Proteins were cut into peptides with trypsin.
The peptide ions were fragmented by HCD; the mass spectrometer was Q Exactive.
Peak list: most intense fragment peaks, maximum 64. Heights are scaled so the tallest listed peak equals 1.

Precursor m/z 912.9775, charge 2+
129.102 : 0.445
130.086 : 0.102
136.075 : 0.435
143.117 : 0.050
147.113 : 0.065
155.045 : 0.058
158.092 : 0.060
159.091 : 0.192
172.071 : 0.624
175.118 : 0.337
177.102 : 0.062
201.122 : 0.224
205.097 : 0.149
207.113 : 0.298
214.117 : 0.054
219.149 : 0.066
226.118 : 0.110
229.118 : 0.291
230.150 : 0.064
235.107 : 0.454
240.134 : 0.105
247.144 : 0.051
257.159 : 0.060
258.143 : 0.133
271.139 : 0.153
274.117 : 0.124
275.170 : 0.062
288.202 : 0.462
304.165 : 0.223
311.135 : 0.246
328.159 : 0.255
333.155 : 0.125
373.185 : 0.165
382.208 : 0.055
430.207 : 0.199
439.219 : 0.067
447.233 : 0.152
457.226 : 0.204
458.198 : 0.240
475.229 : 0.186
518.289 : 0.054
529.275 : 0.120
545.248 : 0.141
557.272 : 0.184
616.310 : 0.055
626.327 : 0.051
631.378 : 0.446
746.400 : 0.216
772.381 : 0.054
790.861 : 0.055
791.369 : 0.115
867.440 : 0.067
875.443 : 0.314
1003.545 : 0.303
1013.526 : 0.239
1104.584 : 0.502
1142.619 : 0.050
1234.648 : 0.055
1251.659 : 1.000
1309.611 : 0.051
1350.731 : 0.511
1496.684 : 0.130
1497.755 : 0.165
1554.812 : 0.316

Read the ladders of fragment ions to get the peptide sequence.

The precursor at m/z 912.9775 with charge 2+ has a neutral mass of 1823.940 Da.

The y ladder begins at 19.018 (water plus a proton) and is read from the C-terminus:
y1 175.118: +156.100 = R
y2 288.202: +113.084 = L/I
y4 518.289: +230.087 = a gap consistent with E + T
y5 631.378: +113.089 = L/I
y6 746.400: +115.022 = D
y7 875.443: +129.043 = E
y8 1003.545: +128.102 = K
y9 1104.584: +101.039 = T
y10 1251.659: +147.075 = F
y11 1350.731: +99.072 = V
y13 1554.812: +204.081 = a gap consistent with F + G
Remainder from the last y ion to MH+: 270.14 = a gap consistent with N + R

b-ion ladder, read starting at the N-terminus, from a single proton (1.007):
b2 172.071: +171.064 = a gap consistent with G + N
b3 271.139: +99.068 = V
b4 328.159: +57.020 = G
b5 475.229: +147.070 = F

What the steps support is [171.064]VGFVFTKEDL[230.087]LR; they leave the rest open. Leu and Ile weigh the same, so both are written L.

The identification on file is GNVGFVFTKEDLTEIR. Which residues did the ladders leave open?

171.064: GN, 171.064 by calculation
230.087: TE, 230.090 by calculation
The peptide's calculated mass is 1823.942 Da.

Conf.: 99%
Marked peaks:
b(2)-NH3 155.05
y(1)-NH3 158.09
b(2) 172.07
y(1) 175.12
int GF-CO 177.10
int DL-CO 201.12
int GF 205.10
int NV 214.12
int FV-CO 219.15
int DL 229.12
int TK 230.15
int KE-H2O 240.13
int FV 247.14
int KE 258.14
b(3) 271.14
y(2) 288.20
int VGF 304.17
b(4)-NH3 311.14
b(4) 328.16
a(5) 447.23
b(5)-NH3 458.20
b(5) 475.23
y(4) 518.29
b(6)-NH3 557.27
y(10)(2+) 626.33
y(5) 631.38
y(6) 746.40
y(7) 875.44
y(8) 1003.55
y(9) 1104.58
y(10) 1251.66
y(11) 1350.73
y(13) 1554.81